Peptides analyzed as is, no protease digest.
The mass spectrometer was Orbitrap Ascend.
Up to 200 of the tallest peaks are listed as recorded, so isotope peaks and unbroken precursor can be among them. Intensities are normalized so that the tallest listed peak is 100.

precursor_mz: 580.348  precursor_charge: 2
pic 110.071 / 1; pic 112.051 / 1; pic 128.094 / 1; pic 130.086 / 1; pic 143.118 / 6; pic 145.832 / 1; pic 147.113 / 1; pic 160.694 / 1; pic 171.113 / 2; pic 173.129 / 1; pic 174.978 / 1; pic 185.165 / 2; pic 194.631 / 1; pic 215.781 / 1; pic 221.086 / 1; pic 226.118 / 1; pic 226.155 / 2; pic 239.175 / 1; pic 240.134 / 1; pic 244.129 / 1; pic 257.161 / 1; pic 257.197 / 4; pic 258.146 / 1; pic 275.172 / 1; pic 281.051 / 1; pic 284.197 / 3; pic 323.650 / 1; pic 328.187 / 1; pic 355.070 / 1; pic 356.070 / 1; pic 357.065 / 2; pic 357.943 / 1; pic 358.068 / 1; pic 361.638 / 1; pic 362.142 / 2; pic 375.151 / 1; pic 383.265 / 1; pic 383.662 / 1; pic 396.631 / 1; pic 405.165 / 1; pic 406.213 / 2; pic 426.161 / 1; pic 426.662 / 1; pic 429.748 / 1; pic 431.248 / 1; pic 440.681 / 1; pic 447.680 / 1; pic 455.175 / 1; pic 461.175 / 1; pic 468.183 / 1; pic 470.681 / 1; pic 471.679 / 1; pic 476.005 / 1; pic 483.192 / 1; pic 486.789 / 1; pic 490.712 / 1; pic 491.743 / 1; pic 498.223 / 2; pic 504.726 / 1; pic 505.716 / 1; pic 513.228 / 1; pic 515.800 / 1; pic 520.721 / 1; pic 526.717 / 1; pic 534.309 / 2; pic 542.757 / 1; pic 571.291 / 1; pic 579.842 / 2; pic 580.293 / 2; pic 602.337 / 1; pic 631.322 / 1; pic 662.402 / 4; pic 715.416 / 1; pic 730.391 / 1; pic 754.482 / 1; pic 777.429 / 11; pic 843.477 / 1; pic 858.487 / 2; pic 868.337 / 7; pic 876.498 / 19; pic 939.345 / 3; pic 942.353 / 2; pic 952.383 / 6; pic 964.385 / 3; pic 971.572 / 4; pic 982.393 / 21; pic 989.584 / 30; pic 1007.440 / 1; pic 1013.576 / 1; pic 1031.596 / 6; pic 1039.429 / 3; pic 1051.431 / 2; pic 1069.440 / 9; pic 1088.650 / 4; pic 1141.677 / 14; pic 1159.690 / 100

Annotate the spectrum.
1159.690 precursor | 989.584 y8 | 876.498 y7 | 777.429 y6 | 143.118 a2 | 662.402 y5 | 1088.650 y9 | 971.572 y8-H2O | 284.197 b3 | 858.487 y7-H2O | 171.113 b2 | 406.213 y3 | 534.309 y4 | 147.113 y1 | 130.086 y1-NH3 | 754.482 b7 | 1013.576 b9 | 383.265 b4 | 258.146 y2-NH3 | 275.172 y2 | 257.161 y2-H2O | 328.187 int. IVD | 429.748 y7-H2O++

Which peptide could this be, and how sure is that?
AVIVDKKMQK - very strong

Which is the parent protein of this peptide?
Proline-rich protein 13 (PRR13, Q9NZ81), residues 102 to 111.

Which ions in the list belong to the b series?
b2, b3, b4, b7 and b9.

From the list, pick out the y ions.
y1, y2, y3, y4, y5, y6, y7, y8 and y9.